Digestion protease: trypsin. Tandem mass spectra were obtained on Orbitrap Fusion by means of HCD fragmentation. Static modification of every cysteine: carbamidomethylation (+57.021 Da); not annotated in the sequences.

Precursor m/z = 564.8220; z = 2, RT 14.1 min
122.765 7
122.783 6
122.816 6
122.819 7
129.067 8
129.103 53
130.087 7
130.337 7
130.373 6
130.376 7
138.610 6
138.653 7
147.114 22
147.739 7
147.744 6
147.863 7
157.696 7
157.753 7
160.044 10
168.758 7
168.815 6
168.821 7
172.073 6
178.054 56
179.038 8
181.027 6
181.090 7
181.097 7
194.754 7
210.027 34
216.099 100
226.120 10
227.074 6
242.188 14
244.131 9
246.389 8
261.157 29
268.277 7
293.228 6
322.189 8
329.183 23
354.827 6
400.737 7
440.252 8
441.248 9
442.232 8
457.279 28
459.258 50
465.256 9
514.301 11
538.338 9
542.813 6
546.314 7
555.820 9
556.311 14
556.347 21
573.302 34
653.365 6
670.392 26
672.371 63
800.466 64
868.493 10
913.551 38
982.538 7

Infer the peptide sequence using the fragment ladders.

The precursor has m/z 564.8220 and charge 2+, which gives a neutral mass of 1127.629 Da.

y series, reading in from the C-terminus, initial value water plus a proton (19.018):
y1 147.114: +128.096 = K
y2 261.157: +114.043 = N
y4 459.258: +198.101 = a gap that could be P + T
y5 573.302: +114.044 = N
y6 672.371: +99.069 = V
y7 800.466: +128.095 = K
y8 913.551: +113.085 = L/I
From the last y ion up to MH+: 215.09 = a gap that could be N + T, or Q + S

b series, read from the N-terminus, starting from a proton (1.007):
b2 216.099: +215.092 = a gap that could be N + T, or Q + S
b3 329.183: +113.084 = L/I
b4 457.279: +128.096 = K
b5 556.347: +99.068 = V
b6 670.392: +114.045 = N
b8 868.493: +198.101 = a gap that could be P + T
b9 982.538: +114.045 = N
Subtract the last b ion from the whole peptide (MH+, less water): 128.09 = K

From these steps alone: <gap 215.092>LKVN<gap 198.101>NK. L is written for L/I.

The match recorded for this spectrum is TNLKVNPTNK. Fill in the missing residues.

215.092 = TN (calculated 215.091)
198.101 = PT (calculated 198.100)
Peptide mass: 1127.630 Da (calculated).

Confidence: confident, 99%
Assigned peaks:
m/z 129.103: y(1)-H2O
m/z 130.087: y(1)-NH3
m/z 147.114: y(1)
m/z 216.099: b(2)
m/z 242.188: int LK
m/z 244.131: y(2)-NH3
m/z 261.157: y(2)
m/z 329.183: b(3)
m/z 400.737: y(7)++
m/z 440.252: b(4)-NH3
m/z 441.248: y(4)-H2O
m/z 442.232: y(4)-NH3
m/z 457.279: b(4)
m/z 459.258: y(4)
m/z 514.301: y(9)++
m/z 538.338: b(5)-H2O
m/z 555.820: p-H2O++
m/z 556.311: p-NH3++
m/z 556.347: b(5)
m/z 573.302: y(5)
m/z 653.365: b(6)-NH3
m/z 670.392: b(6)
m/z 672.371: y(6)
m/z 800.466: y(7)
m/z 868.493: b(8)
m/z 913.551: y(8)
m/z 982.538: b(9)